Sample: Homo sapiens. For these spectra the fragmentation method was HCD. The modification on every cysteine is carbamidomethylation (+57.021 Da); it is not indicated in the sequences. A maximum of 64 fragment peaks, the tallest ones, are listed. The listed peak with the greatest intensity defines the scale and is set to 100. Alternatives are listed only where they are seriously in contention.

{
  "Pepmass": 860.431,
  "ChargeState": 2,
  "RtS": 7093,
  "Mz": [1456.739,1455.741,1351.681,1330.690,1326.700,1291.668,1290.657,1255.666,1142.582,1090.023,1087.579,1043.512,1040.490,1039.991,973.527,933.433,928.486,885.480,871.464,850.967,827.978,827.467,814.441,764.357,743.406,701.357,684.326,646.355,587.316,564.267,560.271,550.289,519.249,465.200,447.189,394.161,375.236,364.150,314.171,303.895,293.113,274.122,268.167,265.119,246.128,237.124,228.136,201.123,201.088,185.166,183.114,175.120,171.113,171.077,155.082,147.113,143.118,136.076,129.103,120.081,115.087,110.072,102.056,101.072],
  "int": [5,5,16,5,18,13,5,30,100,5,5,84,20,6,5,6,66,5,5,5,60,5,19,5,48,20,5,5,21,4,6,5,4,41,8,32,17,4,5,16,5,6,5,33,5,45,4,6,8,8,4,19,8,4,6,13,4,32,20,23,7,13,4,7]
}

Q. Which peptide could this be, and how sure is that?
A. TYEAIVDGGINPDSLR
Chance of being right: 0.99

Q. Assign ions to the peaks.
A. y1 175.120, y3 375.236, y5 587.316, y6 701.357, y7 814.441, y8 871.464, y9 928.486, y10 1043.512, y11 1142.582, y12 1255.666, y13 1326.700, y14 1455.741, b2 265.119, b3 394.161, b4 465.200, y6-NH3 684.326, b4-H2O 447.189, b5-H2O 560.271, a2 237.124, internal-GI-CO 143.118, internal-GI 171.113, internal-SL-H2O 183.114, internal-EA 201.088, internal-SL 201.123, internal-IN 228.136, internal-YE 293.113, internal-EAI 314.171, internal-YEA 364.150, Imm-E 102.056, Imm-Y 136.076, y14+i 1456.739

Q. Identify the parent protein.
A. Fatty acid synthase (FASN, P49327), residues 86 to 101.

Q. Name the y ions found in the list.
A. y1, y3, y5, y6, y7, y8, y9, y10, y11, y12, y13 and y14.

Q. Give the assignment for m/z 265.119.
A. What appears at m/z 265.119 is b2, namely the first 2 residues (TY), charge 1+.